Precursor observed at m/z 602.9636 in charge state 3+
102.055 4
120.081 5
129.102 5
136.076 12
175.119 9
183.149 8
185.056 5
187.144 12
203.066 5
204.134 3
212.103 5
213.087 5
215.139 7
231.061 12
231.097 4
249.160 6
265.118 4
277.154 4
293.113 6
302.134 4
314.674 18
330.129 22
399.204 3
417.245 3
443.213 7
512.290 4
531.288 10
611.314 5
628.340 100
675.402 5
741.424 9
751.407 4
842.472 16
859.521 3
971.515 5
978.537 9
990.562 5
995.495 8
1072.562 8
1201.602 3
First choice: DDVLYETETLPNLER
Match probability: 99%
Modifications: none
Formula: C78H123N19O30
Explained intensity: 81%
Cleavages seen: 12 of 14
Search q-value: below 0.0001
Species: Homo sapiens
Labelled peaks: 102.055 is imm(E); 136.076 is imm(Y); 175.119 is y1; 187.144 is internal TL-CO; 203.066 is a2; 212.103 is internal PN; 213.087 is internal ET-H2O; 215.139 is internal TL; 231.061 is b2; 231.097 is internal ET; 249.160 is internal LY-CO; 265.118 is internal YE-CO; 277.154 is internal LY; 293.113 is internal YE; 302.134 is a3; 314.674 is y5^2+; 330.129 is b3; 417.245 is y3; 443.213 is b4; 531.288 is y4; 611.314 is y5-NH3; 628.340 is y5; 741.424 is y6; 842.472 is y7; 971.515 is y8; 1072.562 is y9; 1201.602 is y10

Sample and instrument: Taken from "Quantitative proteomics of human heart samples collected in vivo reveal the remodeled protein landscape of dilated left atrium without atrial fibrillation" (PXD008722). The biological material was derived from Homo sapiens. Enzyme used for proteolysis: trypsin. MS/MS on Q Exactive, fragmentation by HCD.